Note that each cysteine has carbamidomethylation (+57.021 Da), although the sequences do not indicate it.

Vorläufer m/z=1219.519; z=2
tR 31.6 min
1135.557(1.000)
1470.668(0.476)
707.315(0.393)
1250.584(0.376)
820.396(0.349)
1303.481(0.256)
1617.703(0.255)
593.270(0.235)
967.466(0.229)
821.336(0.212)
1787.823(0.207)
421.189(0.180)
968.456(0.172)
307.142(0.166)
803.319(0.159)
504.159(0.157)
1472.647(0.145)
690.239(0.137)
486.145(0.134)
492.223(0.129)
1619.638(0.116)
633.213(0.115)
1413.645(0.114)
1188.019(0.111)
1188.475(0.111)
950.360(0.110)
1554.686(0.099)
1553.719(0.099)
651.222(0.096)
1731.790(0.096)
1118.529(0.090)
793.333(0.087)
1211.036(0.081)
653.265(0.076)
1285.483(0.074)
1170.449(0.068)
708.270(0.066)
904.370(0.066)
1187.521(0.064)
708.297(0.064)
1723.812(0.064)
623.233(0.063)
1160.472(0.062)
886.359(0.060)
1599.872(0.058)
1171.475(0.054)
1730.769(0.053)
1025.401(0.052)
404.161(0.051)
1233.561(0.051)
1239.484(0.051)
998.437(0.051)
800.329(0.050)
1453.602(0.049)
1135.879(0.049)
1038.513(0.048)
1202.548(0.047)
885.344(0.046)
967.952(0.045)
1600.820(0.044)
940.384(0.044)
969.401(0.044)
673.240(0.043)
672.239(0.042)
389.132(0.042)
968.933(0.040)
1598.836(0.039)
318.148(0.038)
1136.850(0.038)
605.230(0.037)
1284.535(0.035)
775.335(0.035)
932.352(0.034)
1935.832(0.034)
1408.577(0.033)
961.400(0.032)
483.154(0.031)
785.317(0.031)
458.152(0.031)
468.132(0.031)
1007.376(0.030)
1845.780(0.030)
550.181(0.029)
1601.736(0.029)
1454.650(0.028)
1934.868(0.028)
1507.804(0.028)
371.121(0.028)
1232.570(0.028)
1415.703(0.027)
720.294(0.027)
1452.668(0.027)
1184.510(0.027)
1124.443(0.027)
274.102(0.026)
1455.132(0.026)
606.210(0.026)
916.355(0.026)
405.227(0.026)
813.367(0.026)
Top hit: TGDDDFGLM[+15.9949]GYDPAFLNTANCK
Confidence: 99%
Also possible: nothing close
Molecular formula: C104H152N26O38S2; Share of listed intensity explained: 73%; Backbone bonds with an ion: 18 of 21; Source protein: Citrate synthase (gltA, Q1D6L0); Species: Myxococcus xanthus; Residues whose order the peaks leave open: T1-D3, C21-K22
Interpreted peaks:
b3: 274.102
y2: 307.142
internal GLM[+15.9949]: 318.148
b4-H2O: 371.121
b4: 389.132
y3-NH3: 404.161
y3: 421.189
internal M[+15.9949]GYD: 483.154
b5-H2O: 486.145
y4: 492.223
b5: 504.159
y5: 593.270
a6: 623.233
b6-H2O: 633.213
b6: 651.222
b7-H2O: 690.239
y6: 707.315
a8: 793.333
b8-H2O: 803.319
y7: 820.396
b8: 821.336
b9-CH4SO: 904.370
b9-H2O: 950.360
y8: 967.466
y17++: 967.952
b10-H2O: 1007.376
b10: 1025.401
y9: 1038.513
y10-NH3: 1118.529
y10: 1135.557
y21-NH3++: 1160.472
b11-H2O: 1170.449
p-CH4SO++: 1187.521
p-CH4SO++ 13C: 1188.019
y11-H2O: 1232.570
y11-NH3: 1233.561
b12-CH4SO: 1239.484
y11: 1250.584
b12-H2O: 1285.483
b12: 1303.481
y12: 1413.645
y13-H2O: 1452.668
y13: 1470.668
y14: 1617.703
y16-CH4SO: 1723.812
y15: 1730.769
y16: 1787.823
b17: 1845.780
y17: 1934.868

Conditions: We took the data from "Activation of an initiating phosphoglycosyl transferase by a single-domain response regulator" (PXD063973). Derived from Myxococcus xanthus DK 1622. Experimental condition: strain: DK1622 background; material: cells. The peptides result from digestion with trypsin. For these measurements the instrument was Orbitrap Exploris 480 and fragmentation was done by HCD.